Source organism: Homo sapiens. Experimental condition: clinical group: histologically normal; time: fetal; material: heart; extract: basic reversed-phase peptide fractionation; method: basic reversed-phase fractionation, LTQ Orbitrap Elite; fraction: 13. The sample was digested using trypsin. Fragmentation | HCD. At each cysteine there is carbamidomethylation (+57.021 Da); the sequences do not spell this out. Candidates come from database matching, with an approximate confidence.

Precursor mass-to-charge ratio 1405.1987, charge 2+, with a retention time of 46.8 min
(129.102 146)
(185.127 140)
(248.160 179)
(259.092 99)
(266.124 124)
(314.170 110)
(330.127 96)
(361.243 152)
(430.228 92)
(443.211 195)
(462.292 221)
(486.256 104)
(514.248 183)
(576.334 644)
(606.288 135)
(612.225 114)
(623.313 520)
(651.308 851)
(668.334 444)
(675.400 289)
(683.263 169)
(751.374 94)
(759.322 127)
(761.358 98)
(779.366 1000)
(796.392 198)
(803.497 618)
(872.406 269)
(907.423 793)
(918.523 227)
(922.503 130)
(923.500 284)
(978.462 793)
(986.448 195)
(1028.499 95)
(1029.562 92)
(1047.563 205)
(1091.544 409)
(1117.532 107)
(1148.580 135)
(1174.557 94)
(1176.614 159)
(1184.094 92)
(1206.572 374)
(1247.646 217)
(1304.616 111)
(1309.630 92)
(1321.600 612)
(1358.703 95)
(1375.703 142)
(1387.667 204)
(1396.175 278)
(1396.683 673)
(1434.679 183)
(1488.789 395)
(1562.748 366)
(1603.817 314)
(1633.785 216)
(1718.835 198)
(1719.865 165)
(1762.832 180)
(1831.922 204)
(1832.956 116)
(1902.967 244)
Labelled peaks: 248.160: y2; 361.243: y3; 462.292: y4; 576.334: y5; 675.400: y6; 803.497: y7; 918.523: y8; 1047.563: y9; 1176.614: y10; 1247.646: y11; 1375.703: y12; 1488.789: y13; 1603.817: y14; 1718.835: y15; 1831.922: y16; 1902.967: y17; 1148.580: y20^2; 1184.094: y21^2; 185.127: b2; 314.170: b3; 443.211: b4; 514.248: b5; 651.308: b6; 779.366: b7; 907.423: b8; 978.462: b9; 1091.544: b10; 1206.572: b11; 1321.600: b12; 1434.679: b13; 1562.748: b14; 1633.785: b15; 1762.832: b16; 1117.532: b20^2; 1174.557: b21^2; 129.102: y1-H2O; 1029.562: y9-H2O; 1304.616: y23-NH3^2; 761.358: b7-H2O; 486.256: a5; 623.313: a6; 751.374: a7; 1396.175: precursor-H2O^2; 1396.683: precursor-NH3^2; 259.092: Q(+0.98)E internal; 266.124: HQ internal; 330.127: Q(+0.98)EA internal; 430.228: NTLT internal
Possible peptides:
* ALQ(+0.98)EAHQQALDDLQAEEDKVNTLTK: very strong
Formula: C118H193N33O46
Calculated monoisotopic mass: 2808.3777 Da
Matched intensity: 83%
Cleavages seen: 22 of 24
Protein: Myosin-7 (MYH7, P12883)
Species: Homo sapiens
Observed mass: 2808.383 Da
Order not shown by the fragments: A1-L2, T24-K25